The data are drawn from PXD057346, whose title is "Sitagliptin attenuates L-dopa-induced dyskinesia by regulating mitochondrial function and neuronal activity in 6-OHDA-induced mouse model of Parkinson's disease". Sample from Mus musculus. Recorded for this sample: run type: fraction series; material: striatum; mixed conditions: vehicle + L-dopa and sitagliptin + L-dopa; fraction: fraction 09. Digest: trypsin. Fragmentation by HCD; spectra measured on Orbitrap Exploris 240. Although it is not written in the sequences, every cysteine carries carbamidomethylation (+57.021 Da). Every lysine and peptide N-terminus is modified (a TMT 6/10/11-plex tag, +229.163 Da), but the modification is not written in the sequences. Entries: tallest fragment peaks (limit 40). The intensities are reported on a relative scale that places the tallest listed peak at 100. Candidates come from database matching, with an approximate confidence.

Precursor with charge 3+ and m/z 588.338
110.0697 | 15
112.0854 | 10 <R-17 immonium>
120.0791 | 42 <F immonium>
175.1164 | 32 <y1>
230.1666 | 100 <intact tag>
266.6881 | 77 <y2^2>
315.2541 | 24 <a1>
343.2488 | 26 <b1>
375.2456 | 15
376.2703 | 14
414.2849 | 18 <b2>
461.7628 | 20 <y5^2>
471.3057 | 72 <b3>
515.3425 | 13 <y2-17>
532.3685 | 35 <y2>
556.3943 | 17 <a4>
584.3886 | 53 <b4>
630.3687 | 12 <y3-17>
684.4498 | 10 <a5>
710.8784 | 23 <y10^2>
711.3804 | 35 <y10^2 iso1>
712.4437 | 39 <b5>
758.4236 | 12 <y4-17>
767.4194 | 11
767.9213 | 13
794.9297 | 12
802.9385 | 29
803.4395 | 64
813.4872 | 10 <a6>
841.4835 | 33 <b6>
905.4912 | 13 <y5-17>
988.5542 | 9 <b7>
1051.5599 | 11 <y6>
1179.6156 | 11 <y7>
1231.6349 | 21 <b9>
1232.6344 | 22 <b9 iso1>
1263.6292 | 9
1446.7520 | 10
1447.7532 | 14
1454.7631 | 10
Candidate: LAGIQEFQDKR
Match probability: 99%
Theoretical neutral mass: 1762.0143 Da | Intensity explained: 79% | Source protein: Synaptojanin-1 (Synj1, Q8CHC4) | Order not shown by the fragments: Q8-D9